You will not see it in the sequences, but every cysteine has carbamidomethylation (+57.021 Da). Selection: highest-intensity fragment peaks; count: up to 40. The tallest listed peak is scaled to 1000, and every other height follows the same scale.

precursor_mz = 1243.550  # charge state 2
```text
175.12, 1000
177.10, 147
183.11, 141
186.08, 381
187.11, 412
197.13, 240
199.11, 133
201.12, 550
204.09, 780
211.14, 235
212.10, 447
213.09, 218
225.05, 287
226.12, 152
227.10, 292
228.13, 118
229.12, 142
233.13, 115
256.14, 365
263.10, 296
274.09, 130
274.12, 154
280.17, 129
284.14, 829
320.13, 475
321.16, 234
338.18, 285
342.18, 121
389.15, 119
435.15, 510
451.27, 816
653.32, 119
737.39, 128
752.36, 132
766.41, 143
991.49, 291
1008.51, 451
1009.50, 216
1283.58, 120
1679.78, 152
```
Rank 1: DGFDISGN(deam)PWICDQNLSDLYR
Posterior probability: 0.95
Elemental formula: C108H156N28O38S
Theoretical neutral mass: 2485.0856 Da
Intensity explained: 39%
Protein's organism: Homo sapiens
Order taken from the database: D1-F3, I5-N8, P9-I11, C12-D13, Q14-N15, S17-D18
What each peak is:
```text
175.12, 1000 y(1)
177.10, 147 none
183.11, 141 none
186.08, 381 none
187.11, 412 none
197.13, 240 none
199.11, 133 none
201.12, 550 none
204.09, 780 none
211.14, 235 none
212.10, 447 none
213.09, 218 none
225.05, 287 none
226.12, 152 none
227.10, 292 none
228.13, 118 none
229.12, 142 none
233.13, 115 none
256.14, 365 none
263.10, 296 none
274.09, 130 none
274.12, 154 none
280.17, 129 none
284.14, 829 none
320.13, 475 b(3)
321.16, 234 y(2)-17
338.18, 285 y(2)
342.18, 121 none
389.15, 119 internal-ICD
435.15, 510 b(4)
451.27, 816 y(3)
653.32, 119 y(5)
737.39, 128 none
752.36, 132 none
766.41, 143 y(6)
991.49, 291 y(8)-17
1008.51, 451 y(8)
1009.50, 216 none
1283.58, 120 y(10)
1679.78, 152 y(13)
```

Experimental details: The sample was taken from Homo sapiens. Urinary exosomes isolated from human urine; proteins digested, peptides fractionated for deep proteome analysis; ubiquitin-remnant (K-GG) peptides enriched by immunoprecipitation; LC-MS/MS on Q Exactive. The sample: material: urinary exosomes. The proteins had been digested by trypsin. Ions fragmented via HCD.